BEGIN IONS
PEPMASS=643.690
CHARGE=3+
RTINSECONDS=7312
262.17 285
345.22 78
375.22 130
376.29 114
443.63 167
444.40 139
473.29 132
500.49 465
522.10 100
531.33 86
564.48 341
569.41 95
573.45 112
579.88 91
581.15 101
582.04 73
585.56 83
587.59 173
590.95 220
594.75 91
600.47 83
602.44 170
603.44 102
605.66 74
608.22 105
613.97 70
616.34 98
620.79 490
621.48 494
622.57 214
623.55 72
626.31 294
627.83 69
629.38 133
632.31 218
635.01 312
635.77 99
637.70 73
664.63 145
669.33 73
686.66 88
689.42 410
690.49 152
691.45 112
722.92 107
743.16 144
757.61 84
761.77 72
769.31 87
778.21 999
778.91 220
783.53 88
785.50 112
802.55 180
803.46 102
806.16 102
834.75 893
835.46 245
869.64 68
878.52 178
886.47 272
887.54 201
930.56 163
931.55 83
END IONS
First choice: (+229.16)-VADNQELQLSNLLSR
Estimated confidence: 99%
Modified residues: a TMT 6/10/11-plex tag on the N-terminus
Taxon: Homo sapiens
Order taken from the database: V1-N4, Q5-E6, N11-L12, S14-R15
Assigned peaks:
ion	m/z
y2	262.17
y6(2+)	345.22
y3	375.22
b7(2+)	500.49
b8(2+)	564.48
y5	602.44
b9(2+)	620.79
b4	629.38
precursor-H2O(3+)	637.70
b10(2+)	664.63
y6	689.42
y6+i	690.49
b12(2+)	778.21
y7-NH3	785.50
y7	802.55
y7+i	803.46
b13(2+)	834.75
b6	886.47
y8	930.56
y8+i	931.55

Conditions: Organism of origin: Homo sapiens. The protease here was trypsin. The fragmentation method was CID, and the measurements were made on Orbitrap Fusion Lumos. Fragment tolerance: 0.5 m/z.